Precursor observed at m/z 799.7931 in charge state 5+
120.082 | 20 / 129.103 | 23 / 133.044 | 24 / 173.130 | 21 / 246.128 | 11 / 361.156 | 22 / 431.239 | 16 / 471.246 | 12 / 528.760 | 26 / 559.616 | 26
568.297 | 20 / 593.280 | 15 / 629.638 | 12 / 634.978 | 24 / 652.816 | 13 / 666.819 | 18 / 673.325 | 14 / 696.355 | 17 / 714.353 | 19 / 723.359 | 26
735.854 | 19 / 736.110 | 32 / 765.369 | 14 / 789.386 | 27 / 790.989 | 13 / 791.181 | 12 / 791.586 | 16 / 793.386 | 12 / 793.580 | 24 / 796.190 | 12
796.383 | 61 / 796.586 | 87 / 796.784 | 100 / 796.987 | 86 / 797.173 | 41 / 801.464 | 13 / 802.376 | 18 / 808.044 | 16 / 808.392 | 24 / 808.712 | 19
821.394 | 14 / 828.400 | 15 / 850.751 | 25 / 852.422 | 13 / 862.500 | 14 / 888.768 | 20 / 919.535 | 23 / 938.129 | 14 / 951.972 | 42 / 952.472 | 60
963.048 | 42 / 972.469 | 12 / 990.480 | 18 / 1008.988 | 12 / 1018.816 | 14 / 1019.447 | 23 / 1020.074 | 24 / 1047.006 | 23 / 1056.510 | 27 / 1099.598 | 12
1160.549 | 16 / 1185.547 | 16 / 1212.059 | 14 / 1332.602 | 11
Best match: RKGGEADNLDEFLKEFENPEVPREDQQQQHQQR
Chance of being right: 0.99
Other candidates: n/a
Elemental formula: C168H260N54O60
Theoretical neutral mass: 3993.8954 Da
Precursor mass error: +8.4 ppm
Share of listed intensity explained: 58%
Source protein: Double-strand-break repair protein rad21 homolog (RAD21, O60216)
Residues: 405-437
Species: Homo sapiens
Observed mass: 3993.929 Da
Fragment annotation:
120.082 → Imm-F
431.239 → y3
471.246 → b9^2
528.760 → b10^2
559.616 → y13^3
568.297 → y4
593.280 → b11^2
634.978 → y15^3
666.819 → b12^2
696.355 → y5
714.353 → b7
723.359 → b13^2
789.386 → y12^2
796.190 → precursor-H2O^5
796.383 → precursor-NH3^5
796.586 → precursor-NH3^5 isotope
796.784 → precursor-NH3^5 2nd isotope
796.987 → precursor-NH3^5 3rd isotope
808.044 → y19^3
828.400 → b8
850.751 → y20^3
951.972 → y15^2
952.472 → y7
972.469 → b25^3
1008.988 → y16^2
1018.816 → y24^3
1047.006 → b18^2
1056.510 → b10
1185.547 → b11
1332.602 → b12

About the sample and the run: The sample was sourced from Homo sapiens. Sample conditions: extract: whole proteome; method: triplex SILAC (light/medium/heavy), basic reversed-phase fractionation, Q Exactive; silac mix: light DMSO, medium lenalidomide 1 uM, heavy lenalidomide 10 uM; fraction: 23. Enzyme used for proteolysis: trypsin. Method used for fragmentation: HCD.